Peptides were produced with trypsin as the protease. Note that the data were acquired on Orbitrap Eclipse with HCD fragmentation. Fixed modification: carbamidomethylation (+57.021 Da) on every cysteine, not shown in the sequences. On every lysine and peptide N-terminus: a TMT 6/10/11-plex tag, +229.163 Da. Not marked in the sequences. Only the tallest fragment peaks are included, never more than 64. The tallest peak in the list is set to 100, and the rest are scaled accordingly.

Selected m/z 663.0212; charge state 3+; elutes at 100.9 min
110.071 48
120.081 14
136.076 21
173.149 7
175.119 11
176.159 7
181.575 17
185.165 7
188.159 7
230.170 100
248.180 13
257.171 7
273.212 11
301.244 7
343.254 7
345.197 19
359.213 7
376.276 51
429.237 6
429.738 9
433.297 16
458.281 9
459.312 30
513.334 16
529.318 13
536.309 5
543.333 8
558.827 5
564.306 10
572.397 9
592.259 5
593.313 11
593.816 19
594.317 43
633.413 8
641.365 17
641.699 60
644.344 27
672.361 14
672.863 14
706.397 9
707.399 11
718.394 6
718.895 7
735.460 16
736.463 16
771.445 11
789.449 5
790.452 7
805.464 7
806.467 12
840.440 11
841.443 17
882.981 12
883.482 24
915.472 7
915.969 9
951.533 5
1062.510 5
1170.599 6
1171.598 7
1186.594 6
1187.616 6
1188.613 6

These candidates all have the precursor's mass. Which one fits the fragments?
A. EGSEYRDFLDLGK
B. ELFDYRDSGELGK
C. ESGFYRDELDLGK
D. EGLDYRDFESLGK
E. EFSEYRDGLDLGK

It's D: EGLDYRDFESLGK. In terms of matched b and y ions, the counts are 3 for A, 3 for B, 3 for C, 7 for D and 4 for E.

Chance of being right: 99%
Peak annotations:
| m/z | ion |
|---|---|
| 120.081 | immonium F |
| 136.076 | immonium Y |
| 230.170 | intact tag |
| 359.213 | b1 |
| 376.276 | y1 |
| 433.297 | y2 |
| 529.318 | b3 |
| 633.413 | y4 |
| 644.344 | b4 |
| 672.361 | y9++ |
| 672.863 | y9++ isotope |